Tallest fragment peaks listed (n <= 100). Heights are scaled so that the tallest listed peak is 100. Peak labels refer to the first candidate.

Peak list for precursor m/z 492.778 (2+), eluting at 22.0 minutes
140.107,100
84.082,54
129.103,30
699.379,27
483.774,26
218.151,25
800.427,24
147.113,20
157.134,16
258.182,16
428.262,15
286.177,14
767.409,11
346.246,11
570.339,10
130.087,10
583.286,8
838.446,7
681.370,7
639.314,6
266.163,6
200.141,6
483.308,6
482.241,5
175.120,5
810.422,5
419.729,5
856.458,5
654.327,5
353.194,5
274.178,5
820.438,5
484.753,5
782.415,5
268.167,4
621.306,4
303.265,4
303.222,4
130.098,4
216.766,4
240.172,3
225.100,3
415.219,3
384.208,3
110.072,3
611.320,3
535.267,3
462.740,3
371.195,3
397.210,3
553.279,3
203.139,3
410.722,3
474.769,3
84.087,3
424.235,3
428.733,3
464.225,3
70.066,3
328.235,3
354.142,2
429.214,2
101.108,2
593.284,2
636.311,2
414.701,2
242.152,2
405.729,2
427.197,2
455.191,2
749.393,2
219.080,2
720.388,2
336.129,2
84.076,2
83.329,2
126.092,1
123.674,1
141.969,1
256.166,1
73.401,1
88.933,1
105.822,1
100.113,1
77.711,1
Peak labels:
147.113 → y1
218.151 → y2
346.246 → y3
483.308 → y4
570.339 → y5
699.379 → y6
800.427 → y7
286.177 → b2
415.219 → b3
639.314 → b5
767.409 → b6
384.208 → b6 2+
838.446 → b7
419.729 → b7 2+
129.103 → y1-H2O
130.087 → y1-NH3
200.141 → y2-H2O
328.235 → y3-H2O
681.370 → y6-H2O
782.415 → y7-H2O
268.167 → b2-H2O
397.210 → b3-H2O
621.306 → b5-H2O
749.393 → b6-H2O
820.438 → b7-H2O
410.722 → b7-H2O 2+
157.134 → a1
258.182 → a2
611.320 → a5
483.774 → precursor-H2O 2+
225.100 → internal-SH
266.163 → internal-HK
353.194 → internal-SHK
354.142 → internal-ESH
424.235 → internal-SHKA
455.191 → internal-TESH
482.241 → internal-ESHK
84.082 → immonium K-NH3
101.108 → immonium K
110.072 → immonium H
Best match: K(prop)TESHKAK
How sure: highly likely
Mods: propionylation on K1
Matched intensity: 63%
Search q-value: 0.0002
Source protein: Histone H2A type 2-C (H2AC20, Q16777)
Species: Homo sapiens
Neutral mass: 983.541 Da
Stretches of unproven order: none

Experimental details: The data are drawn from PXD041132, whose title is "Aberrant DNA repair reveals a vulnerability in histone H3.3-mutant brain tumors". Material from Homo sapiens was analysed. The sample: strain: U2OS; material: cells (histone gel bands from total extract). The peptides come from proteins digested with trypsin. The fragmentation method was HCD, and the measurements were made on Q Exactive HF.